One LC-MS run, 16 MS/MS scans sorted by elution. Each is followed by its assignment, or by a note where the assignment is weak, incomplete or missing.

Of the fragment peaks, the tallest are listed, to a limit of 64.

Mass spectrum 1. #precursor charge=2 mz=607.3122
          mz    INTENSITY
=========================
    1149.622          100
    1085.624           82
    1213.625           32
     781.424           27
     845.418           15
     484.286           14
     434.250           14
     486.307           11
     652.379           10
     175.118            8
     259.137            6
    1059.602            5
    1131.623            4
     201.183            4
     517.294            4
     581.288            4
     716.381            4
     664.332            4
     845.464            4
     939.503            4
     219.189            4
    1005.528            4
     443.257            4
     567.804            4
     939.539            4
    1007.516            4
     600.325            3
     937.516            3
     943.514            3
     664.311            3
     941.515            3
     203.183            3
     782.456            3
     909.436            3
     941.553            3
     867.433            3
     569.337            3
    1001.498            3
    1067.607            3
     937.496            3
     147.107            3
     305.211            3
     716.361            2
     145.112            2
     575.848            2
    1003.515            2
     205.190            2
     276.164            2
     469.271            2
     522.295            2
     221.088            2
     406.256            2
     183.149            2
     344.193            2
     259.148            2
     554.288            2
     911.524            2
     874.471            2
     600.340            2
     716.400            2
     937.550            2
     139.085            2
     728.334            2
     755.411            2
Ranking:
  [iTRAQ8plex]-EM[Oxidation]M[Oxidation]PITR	fairly confident
Peak annotations: 1213.63 (parent), 434.25 (b1), 486.31 (y4), 175.12 (y1), 259.14 (y2-NH3), 517.29 (b2-CH4SO), 581.29 (b2), 569.34 (y5-CH4SO), 305.21 (tag ion), 276.16 (y2), 469.27 (y4-NH3), 406.26 (a1), 728.33 (b3)

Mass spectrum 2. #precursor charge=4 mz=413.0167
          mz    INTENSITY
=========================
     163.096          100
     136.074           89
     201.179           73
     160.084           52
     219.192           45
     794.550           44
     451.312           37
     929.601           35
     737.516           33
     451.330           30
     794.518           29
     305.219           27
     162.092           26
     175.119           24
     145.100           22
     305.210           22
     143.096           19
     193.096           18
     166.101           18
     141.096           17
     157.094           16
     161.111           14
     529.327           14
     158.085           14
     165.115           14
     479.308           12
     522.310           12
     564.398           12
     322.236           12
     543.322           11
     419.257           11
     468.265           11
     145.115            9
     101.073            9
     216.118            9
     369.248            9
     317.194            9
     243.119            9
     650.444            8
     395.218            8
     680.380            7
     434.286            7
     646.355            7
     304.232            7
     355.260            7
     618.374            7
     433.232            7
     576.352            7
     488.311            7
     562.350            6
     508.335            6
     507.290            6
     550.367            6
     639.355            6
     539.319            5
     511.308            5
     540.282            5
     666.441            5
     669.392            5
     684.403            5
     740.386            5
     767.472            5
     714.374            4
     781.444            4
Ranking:
  [iTRAQ8plex]-GK[iTRAQ8plex]GYALK[iTRAQ8plex]	doubtful
Peak annotations: 136.07 (Imm-Y), 794.55 (b2), 451.31 (y1), 305.21 (tag ion), 564.40 (y2), 543.32 (b5++), 434.29 (y1-NH3)

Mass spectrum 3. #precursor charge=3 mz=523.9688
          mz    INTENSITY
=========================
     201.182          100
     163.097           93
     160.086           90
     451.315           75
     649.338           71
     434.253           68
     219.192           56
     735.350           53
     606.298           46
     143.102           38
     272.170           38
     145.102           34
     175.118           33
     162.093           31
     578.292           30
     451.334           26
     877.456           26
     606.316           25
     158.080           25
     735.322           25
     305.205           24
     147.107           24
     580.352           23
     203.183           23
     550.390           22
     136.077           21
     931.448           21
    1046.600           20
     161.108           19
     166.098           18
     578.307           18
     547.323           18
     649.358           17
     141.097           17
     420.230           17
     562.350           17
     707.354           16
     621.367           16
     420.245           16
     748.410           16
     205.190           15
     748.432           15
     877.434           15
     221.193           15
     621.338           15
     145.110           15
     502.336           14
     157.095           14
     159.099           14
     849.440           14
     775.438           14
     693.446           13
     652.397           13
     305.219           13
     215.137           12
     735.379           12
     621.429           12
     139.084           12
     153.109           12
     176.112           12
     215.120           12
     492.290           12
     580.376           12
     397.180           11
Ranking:
  [iTRAQ8plex]-ESGAVELEK[iTRAQ8plex]	fairly confident
Peak annotations: 451.32 (y1), 649.34 (b4), 434.25 (b1), 877.46 (b6), 580.35 (y2), 578.31 (b3), 562.35 (y2-H2O), 748.41 (b5), 693.45 (y3)

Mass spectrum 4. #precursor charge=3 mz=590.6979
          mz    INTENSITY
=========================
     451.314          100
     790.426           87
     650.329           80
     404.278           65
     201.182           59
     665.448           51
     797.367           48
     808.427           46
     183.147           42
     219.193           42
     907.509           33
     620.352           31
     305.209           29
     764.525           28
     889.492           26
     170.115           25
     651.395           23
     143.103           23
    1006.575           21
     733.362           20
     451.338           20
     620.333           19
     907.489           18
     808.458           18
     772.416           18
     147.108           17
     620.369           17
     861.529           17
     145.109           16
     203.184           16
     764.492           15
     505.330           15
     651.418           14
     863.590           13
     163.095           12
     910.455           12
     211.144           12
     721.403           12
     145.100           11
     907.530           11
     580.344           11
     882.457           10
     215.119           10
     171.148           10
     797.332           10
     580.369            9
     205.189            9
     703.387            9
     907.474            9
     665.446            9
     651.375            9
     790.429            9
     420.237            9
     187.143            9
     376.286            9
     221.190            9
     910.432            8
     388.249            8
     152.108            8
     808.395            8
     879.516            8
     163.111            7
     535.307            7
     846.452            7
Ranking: unassigned

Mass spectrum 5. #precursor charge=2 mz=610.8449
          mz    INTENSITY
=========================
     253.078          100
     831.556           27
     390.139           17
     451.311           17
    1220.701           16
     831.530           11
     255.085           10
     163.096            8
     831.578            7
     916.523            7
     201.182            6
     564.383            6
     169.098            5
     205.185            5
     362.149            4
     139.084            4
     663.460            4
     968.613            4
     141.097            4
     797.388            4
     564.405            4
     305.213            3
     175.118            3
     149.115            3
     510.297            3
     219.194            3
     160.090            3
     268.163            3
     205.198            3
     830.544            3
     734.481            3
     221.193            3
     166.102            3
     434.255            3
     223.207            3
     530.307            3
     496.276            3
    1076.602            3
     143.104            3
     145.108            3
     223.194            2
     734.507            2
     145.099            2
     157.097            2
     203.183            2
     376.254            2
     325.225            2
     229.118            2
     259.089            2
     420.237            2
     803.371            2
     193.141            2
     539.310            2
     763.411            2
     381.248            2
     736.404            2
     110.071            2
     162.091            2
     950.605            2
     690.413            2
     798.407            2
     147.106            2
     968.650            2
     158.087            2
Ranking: no confident match

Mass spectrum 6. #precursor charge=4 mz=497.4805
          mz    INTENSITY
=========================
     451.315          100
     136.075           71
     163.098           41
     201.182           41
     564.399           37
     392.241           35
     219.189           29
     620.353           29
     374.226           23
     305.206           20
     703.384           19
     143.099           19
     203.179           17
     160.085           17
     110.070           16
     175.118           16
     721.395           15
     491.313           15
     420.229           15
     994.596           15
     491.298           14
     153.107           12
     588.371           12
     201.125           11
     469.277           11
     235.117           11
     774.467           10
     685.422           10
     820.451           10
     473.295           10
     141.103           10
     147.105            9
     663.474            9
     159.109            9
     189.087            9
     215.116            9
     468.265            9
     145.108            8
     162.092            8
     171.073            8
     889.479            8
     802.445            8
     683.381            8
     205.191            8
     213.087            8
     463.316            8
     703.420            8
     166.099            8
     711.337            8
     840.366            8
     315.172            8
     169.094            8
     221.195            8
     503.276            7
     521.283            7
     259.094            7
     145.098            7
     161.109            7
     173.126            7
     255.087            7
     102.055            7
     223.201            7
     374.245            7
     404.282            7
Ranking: unassigned

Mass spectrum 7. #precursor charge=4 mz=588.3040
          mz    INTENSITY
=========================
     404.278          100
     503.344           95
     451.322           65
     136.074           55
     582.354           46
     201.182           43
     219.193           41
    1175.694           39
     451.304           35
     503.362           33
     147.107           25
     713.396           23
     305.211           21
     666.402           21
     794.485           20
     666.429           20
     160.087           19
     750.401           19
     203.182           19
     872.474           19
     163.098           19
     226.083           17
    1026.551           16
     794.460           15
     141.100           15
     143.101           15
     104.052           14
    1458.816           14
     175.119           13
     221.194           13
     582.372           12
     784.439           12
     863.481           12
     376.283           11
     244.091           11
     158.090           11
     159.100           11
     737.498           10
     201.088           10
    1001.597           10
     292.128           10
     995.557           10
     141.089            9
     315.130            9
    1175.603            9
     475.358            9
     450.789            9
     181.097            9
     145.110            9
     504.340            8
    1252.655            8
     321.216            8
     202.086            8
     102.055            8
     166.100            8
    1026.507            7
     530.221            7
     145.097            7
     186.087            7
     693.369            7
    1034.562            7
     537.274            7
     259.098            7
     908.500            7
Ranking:
  [iTRAQ8plex]-VVYQNSGAEANEAMMK[iTRAQ8plex]	confident
Peak annotations: 404.28 (b1), 503.34 (b2), 451.32 (y1), 136.07 (Imm-Y), 582.35 (y2), 713.40 (y3), 305.21 (tag ion), 666.40 (b3), 226.08 (NE-H2O internal), 794.46 (b4), 104.05 (Imm-M), 784.44 (y4), 376.28 (a1), 244.09 (NE internal), 158.09 (AN-CO internal), 201.09 (AE internal), 292.13 (YQ internal), 995.56 (b6), 315.13 (EAN internal), 475.36 (a2), 1252.66 (b9), 102.06 (Imm-E), 186.09 (AN internal), 1034.56 (b7-H2O), 908.50 (b5)

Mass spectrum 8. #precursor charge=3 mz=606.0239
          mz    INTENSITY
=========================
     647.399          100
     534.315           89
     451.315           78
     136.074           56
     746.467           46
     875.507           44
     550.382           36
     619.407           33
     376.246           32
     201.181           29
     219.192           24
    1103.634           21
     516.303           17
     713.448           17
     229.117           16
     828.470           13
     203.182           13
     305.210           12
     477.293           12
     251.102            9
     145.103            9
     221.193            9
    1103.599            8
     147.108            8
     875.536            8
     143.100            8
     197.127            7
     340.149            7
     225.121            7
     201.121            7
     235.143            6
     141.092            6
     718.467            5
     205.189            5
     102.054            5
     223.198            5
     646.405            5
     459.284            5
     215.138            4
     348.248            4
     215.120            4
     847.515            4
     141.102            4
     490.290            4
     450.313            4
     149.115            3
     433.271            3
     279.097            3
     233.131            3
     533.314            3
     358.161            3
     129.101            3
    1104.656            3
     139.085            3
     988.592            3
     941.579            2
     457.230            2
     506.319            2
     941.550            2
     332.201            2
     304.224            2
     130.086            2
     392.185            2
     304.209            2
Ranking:
  [iTRAQ8plex]-ATGIVELDYVK[iTRAQ8plex]	confident
Peak annotations: 647.40 (b4), 534.32 (b3), 451.32 (y1), 136.07 (Imm-Y), 746.47 (b5), 875.51 (b6), 550.38 (y2), 619.41 (a4), 376.25 (b1), 516.30 (b3-H2O), 713.45 (y3), 229.12 (VE internal), 828.47 (y4), 305.21 (tag ion), 477.29 (b2), 251.10 (DY-CO internal), 340.15 (ELD-H2O internal), 201.12 (VE-CO internal), 718.47 (a5), 102.05 (Imm-E), 459.28 (b2-H2O), 847.52 (a6), 279.10 (DY internal), 358.16 (ELD internal), 988.59 (b7), 506.32 (a3), 941.55 (y5)

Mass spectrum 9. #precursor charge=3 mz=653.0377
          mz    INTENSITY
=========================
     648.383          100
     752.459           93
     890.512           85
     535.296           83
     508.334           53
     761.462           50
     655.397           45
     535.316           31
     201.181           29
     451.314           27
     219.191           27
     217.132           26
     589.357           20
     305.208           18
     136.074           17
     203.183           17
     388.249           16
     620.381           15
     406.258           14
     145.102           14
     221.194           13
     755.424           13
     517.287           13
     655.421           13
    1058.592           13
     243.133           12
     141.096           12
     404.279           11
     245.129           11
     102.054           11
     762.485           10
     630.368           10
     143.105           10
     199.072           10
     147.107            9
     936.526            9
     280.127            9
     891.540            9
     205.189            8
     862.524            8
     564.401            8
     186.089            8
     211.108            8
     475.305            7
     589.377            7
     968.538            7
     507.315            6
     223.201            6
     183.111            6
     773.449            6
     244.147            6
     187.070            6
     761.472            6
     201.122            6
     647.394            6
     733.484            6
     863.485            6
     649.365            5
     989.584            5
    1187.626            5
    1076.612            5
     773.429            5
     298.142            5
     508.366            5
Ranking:
  [iTRAQ8plex]-TEILEVSEPFGK[iTRAQ8plex]	confident
Peak annotations: 648.38 (b3), 752.46 (y4), 890.51 (b5), 535.30 (b2), 508.33 (y2), 655.40 (y3), 451.31 (y1), 217.13 (PF-CO internal), 620.38 (a3), 406.26 (b1), 517.29 (b2-H2O), 1058.59 (b7-H2O), 243.13 (EI internal), 245.13 (PF internal), 102.05 (Imm-E), 630.37 (b3-H2O), 968.54 (y6), 507.32 (a2), 761.47 (b4), 863.49 (y5-H2O), 989.58 (b6), 1187.63 (b8-H2O), 1076.61 (b7)

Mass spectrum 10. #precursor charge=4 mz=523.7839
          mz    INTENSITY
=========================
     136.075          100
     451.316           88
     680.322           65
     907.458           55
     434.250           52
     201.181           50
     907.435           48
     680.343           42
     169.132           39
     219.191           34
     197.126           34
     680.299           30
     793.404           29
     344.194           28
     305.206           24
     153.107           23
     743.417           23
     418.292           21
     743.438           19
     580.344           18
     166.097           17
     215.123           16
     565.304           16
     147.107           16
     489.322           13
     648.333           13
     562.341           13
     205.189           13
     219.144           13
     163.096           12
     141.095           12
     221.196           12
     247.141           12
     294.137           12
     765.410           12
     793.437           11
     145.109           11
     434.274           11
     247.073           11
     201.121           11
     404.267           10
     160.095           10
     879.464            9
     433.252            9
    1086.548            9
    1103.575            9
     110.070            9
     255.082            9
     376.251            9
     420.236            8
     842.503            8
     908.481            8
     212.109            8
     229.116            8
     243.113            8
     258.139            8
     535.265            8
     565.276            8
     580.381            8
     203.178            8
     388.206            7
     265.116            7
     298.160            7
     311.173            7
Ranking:
  [iTRAQ8plex]-EMDLNPVFVYEK[iTRAQ8plex]	confident
Peak annotations: 136.08 (Imm-Y), 451.32 (y1), 680.32 (b3), 907.46 (b5), 434.25 (b1), 793.40 (b4), 344.19 (PVF internal), 743.42 (y3), 565.30 (b2), 562.34 (y2-H2O), 765.41 (a4), 1086.55 (b7-NH3), 1103.58 (b7), 842.50 (y4), 311.17 (NPV internal)

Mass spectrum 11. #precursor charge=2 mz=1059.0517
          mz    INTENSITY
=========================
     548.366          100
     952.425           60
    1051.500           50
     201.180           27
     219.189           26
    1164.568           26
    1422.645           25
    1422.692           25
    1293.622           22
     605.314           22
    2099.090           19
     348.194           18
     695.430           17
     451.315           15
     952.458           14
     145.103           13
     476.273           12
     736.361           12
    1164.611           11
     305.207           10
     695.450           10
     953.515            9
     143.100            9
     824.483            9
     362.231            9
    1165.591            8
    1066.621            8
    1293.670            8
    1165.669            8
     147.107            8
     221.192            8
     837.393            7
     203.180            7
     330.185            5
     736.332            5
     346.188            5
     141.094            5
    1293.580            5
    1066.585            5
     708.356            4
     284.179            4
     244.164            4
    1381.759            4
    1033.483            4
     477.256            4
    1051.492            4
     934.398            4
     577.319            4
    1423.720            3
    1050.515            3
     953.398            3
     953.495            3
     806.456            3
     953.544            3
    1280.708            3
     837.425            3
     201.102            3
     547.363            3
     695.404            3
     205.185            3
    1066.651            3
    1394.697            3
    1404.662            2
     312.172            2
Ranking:
  [iTRAQ8plex]-GNEMTDVLEEFPK[iTRAQ8plex]	confident
Peak annotations: 548.37 (y2), 952.43 (b6), 1051.50 (b7), 1164.57 (b8), 1422.69 (b10), 1293.62 (b9), 605.31 (b3), 695.43 (y3), 451.32 (y1), 476.27 (b2), 736.36 (b4), 953.52 (y5), 824.48 (y4), 362.23 (b1), 1066.62 (y6), 1165.67 (y7), 837.39 (b5), 708.36 (a4), 1381.76 (y9), 1033.48 (b7-H2O), 577.32 (a3), 1050.52 (parent-NH3++), 806.46 (y4-H2O), 1280.71 (y8), 1404.66 (b10-H2O)

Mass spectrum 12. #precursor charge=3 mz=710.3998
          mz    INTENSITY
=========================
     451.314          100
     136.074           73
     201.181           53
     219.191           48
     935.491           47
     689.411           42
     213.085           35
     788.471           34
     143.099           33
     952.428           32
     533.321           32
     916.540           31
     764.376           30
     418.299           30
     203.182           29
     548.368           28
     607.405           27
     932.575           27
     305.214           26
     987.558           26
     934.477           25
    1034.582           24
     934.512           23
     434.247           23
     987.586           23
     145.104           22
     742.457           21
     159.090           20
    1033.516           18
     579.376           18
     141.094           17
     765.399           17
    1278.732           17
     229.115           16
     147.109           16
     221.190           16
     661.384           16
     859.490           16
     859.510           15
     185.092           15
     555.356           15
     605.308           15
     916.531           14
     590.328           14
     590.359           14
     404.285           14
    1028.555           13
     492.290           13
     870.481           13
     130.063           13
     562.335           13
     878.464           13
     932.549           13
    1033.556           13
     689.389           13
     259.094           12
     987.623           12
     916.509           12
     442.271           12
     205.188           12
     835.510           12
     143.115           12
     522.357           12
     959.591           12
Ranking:
  [iTRAQ8plex]-IDGVVAGALASEYQK[iTRAQ8plex]	fairly confident
Peak annotations: 451.31 (y1), 136.07 (Imm-Y), 689.41 (b4), 788.47 (b5), 533.32 (b2), 916.54 (b7), 418.30 (b1), 305.21 (tag ion), 987.59 (b8), 579.38 (y2), 859.51 (b6)

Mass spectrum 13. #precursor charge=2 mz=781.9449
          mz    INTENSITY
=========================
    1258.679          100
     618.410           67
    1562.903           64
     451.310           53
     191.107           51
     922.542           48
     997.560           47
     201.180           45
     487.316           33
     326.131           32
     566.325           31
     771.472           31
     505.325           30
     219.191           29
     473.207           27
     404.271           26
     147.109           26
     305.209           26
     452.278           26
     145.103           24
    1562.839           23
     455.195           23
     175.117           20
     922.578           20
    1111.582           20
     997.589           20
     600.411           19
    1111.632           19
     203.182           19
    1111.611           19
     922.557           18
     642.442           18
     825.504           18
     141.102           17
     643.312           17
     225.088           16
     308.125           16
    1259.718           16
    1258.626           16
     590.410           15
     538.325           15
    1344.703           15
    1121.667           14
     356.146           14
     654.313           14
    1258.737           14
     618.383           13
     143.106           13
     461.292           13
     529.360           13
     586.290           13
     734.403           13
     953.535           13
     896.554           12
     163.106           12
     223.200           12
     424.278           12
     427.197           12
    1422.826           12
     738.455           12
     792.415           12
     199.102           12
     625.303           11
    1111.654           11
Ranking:
  [iTRAQ8plex]-FNPEELALLGR	confident
Peak annotations: 997.56 (y9), 566.33 (b2), 771.47 (y7), 452.28 (b1), 175.12 (y1), 1111.61 (y10), 642.44 (y6), 538.33 (a2), 424.28 (a1), 792.42 (b4)

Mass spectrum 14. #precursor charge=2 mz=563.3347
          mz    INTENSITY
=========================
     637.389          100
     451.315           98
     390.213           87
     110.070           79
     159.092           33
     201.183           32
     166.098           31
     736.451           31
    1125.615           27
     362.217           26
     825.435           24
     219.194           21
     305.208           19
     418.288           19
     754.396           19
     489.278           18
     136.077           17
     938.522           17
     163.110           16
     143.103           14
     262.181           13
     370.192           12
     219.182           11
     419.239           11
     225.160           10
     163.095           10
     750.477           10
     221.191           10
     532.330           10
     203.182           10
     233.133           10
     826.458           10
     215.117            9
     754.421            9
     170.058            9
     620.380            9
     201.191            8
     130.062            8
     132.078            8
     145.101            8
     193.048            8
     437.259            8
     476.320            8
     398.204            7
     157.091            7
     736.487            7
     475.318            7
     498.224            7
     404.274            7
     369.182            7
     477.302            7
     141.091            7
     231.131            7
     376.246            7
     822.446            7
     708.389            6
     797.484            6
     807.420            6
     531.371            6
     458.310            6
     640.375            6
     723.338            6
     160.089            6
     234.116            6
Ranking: none found

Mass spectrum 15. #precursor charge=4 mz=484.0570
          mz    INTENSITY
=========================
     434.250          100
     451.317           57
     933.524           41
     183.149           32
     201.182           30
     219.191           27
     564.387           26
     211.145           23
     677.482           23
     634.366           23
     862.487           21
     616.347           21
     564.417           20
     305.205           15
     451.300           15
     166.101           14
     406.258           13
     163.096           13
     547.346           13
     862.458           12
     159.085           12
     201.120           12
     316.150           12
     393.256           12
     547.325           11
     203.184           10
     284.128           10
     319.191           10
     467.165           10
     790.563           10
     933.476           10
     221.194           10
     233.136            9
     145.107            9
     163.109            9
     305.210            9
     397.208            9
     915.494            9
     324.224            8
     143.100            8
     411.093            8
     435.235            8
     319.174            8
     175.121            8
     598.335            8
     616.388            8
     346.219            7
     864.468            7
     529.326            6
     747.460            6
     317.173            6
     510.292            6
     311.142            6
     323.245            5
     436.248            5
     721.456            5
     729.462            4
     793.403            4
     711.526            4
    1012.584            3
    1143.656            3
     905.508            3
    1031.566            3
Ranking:
  [iTRAQ8plex]-ELSLDAPILLLK[iTRAQ8plex]	confident
Peak annotations: 434.25 (b1), 451.32 (y1), 933.52 (b6), 677.48 (y3), 634.37 (b3), 862.49 (b5), 406.26 (a1), 547.35 (b2), 316.15 (SLD internal), 790.56 (y4), 305.21 (tag ion), 397.21 (LDAP internal), 915.49 (b6-H2O), 529.33 (b2-H2O), 747.46 (b4), 1143.66 (b8)

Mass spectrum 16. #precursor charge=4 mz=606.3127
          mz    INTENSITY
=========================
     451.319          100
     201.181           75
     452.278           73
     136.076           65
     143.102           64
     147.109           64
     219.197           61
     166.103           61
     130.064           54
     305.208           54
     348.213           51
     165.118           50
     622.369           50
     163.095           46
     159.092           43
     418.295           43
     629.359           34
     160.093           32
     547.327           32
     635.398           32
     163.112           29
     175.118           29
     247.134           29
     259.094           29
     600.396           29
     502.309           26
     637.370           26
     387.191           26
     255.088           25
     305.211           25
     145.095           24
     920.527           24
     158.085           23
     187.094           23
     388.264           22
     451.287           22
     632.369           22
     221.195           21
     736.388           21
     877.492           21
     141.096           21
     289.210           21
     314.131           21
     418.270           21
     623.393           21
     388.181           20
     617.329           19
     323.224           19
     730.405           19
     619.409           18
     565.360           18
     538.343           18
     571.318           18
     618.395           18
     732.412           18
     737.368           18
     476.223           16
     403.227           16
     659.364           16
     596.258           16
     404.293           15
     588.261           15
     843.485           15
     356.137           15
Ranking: unidentified

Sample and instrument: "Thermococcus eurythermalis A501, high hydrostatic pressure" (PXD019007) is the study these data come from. The sample was prepared from Thermococcus eurythermalis. The digest was prepared with trypsin. Tandem mass spectra were obtained on TripleTOF 5600.